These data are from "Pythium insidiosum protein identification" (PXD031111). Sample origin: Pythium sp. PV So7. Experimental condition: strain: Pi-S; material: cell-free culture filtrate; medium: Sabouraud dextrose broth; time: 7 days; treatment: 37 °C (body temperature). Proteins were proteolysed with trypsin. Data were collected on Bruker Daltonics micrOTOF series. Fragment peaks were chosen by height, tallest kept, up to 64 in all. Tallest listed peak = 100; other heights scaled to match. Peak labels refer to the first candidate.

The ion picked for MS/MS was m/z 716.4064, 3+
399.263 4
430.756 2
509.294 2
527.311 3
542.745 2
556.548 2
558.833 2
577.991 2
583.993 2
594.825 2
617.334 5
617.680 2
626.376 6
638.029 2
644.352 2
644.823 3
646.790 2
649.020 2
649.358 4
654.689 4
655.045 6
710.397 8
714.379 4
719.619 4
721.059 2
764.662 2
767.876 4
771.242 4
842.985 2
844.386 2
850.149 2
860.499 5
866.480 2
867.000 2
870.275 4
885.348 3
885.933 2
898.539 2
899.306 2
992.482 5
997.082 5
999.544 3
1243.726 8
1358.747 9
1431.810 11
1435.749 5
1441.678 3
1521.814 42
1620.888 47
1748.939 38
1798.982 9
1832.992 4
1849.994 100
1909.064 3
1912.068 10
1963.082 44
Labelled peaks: 860.499 y8, 430.756 y8^2+, 1243.726 y12, 1358.747 y13 +D, 1521.814 y14 +Y, 1620.888 y15 +V, 1748.939 y16 +Q, 1849.994 y17 +T, 617.334 y17^3+, 1963.082 y18 +I, 399.263 b4, 527.311 b5 +Q, 626.376 b6 +V, 594.825 b11^2+, 644.352 b12^2+ +V, 866.480 b16^2+, 1832.992 y17-NH3, 710.397 parent-H2O^3+
Proposed sequence: ALITQVYDGARVPTVFLGAR
Posterior probability: 99%
Molecular formula: C98H159N27O27; Mass error: +3.5 ppm; Intensity explained: 72%; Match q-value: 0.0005; From protein: Transglutaminase elicitor (P43SY_010364, A0AAD5L8X1); Position in protein: 231-250; Observed mass: 2146.197 Da